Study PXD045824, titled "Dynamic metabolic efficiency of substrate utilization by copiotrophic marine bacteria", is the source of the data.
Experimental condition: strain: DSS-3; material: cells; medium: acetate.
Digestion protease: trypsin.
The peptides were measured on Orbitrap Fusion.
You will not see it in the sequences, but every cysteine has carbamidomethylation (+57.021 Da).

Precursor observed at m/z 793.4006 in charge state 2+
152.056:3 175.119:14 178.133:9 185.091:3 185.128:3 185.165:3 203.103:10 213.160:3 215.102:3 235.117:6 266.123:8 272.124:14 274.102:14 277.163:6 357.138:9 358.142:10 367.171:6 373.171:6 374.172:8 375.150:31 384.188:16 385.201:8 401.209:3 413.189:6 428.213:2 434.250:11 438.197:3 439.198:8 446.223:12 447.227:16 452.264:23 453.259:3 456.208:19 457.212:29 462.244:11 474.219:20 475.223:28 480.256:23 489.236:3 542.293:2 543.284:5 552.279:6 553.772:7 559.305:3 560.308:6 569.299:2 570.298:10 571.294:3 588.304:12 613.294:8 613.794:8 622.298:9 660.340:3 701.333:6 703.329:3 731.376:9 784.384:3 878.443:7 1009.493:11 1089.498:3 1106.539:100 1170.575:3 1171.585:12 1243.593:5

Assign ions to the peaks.
175.119 [y1+], 185.128 [b2+], 367.171 [int(AGTH)], 428.213 [b8++], 462.244 [b5-H2O+], 480.256 [b5+], 553.772 [y10++], 559.305 [b6-H2O+], 613.294 [y11-H2O++], 613.794 [y11-NH3++], 622.298 [y11++], 660.340 [y6+], 701.333 [y13++], 731.376 [y7+], 784.384 [parent-H2O++], 878.443 [y8+], 1009.493 [y9+], 1089.498 [y10-NH3+], 1106.539 [y10+], 1243.593 [y11+]

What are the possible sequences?
LAGTHPMFAQSAQAR (0.99)

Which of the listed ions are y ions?
y1, y6, y7, y8, y9, y10, y11 and y13.

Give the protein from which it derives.
Iron-sulfur cluster-binding protein (SPO1800, Q5LSG8, Ruegeria pomeroyi), residues 593 to 607.